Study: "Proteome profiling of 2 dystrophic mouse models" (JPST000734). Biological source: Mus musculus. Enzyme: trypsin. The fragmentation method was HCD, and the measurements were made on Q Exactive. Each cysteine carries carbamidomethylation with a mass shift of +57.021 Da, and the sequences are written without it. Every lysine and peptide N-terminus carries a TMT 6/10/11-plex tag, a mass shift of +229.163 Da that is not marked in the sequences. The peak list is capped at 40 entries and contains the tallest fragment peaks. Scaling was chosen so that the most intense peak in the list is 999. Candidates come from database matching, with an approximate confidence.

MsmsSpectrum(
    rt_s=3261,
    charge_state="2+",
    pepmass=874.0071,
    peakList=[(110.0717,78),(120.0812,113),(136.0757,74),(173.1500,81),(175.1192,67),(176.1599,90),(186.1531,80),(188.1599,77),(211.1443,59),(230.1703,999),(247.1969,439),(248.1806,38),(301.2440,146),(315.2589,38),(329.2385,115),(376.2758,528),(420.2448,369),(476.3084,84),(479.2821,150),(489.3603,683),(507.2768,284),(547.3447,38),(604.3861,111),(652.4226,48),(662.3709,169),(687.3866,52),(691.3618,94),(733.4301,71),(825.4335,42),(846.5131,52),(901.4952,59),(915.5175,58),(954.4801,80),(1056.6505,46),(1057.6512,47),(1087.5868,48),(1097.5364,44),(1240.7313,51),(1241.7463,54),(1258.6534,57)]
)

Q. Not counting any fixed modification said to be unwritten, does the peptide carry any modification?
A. Yes, modified as follows: oxidation to kynurenine on W1.

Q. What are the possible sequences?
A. W[+3.9949]SPSPLIEDLK
Confidence: 90%

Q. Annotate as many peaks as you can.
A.
376.2758 y1
489.3603 y2
604.3861 y3
733.4301 y4
846.5131 y5
1056.6505 y7
1240.7313 y9
420.2448 b1
507.2768 b2
691.3618 b4
901.4952 b6
1258.6534 b9
479.2821 a2
211.1443 int(PL)
230.1703 intact tag
1057.6512 y7 13C

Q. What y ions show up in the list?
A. y1, y2, y3, y4, y5, y7 and y9.

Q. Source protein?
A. Acyl-CoA dehydrogenase family member 10 (Acad10, Q8K370), residues 695 to 705; the same sequence is also encoded elsewhere (other genes: 1).